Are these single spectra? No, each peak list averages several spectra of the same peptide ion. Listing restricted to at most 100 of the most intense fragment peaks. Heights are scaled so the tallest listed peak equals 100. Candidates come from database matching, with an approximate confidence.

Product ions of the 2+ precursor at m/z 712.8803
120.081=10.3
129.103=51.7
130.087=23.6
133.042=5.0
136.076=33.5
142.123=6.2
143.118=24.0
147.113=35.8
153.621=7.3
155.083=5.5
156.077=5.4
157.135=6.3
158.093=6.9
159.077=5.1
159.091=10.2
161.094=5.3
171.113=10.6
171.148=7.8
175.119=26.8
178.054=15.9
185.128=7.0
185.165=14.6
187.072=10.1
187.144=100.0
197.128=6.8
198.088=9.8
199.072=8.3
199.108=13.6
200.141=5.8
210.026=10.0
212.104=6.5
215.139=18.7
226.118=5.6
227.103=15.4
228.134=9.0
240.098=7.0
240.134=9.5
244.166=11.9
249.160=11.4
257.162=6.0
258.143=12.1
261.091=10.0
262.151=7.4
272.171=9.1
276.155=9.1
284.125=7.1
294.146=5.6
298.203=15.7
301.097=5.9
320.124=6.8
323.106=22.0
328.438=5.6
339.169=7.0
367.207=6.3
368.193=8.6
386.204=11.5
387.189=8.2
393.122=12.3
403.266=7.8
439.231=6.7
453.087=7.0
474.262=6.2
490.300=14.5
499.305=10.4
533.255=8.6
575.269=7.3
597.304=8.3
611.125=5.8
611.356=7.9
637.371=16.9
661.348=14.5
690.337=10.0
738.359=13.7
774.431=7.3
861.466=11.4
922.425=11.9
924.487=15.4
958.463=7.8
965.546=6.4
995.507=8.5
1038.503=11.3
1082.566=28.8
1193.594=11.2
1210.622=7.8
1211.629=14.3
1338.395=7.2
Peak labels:
* 147.113 = y_1
* 403.266 = y_4
* 490.300 = y_5
* 637.371 = y_6
* 924.487 = y_8
* 1082.566 = y_10
* 1210.622 = y_11
* 215.139 = b_2
* 129.103 = y_1-18
* 130.087 = y_1-17
* 1193.594 = y_11-17
* 597.304 = y_11-17^2+
* 197.128 = b_2-18
* 187.144 = a_2
* 257.162 = AGK internal
* 120.081 = imm. F
* 159.091 = imm. W
Shortlist:
* TIQSATWFSAGKK (confidence 0.99)
Bonds covered: 7 of 12
From protein: Lipopolysaccharide core heptose(II)-phosphate phosphatase (ais, P45565)
Order not shown by the fragments: T1-I2, S4-A5, T6-W7, A10-K12

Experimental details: Source organism: Escherichia coli. Tandem mass spectra were obtained by HCD.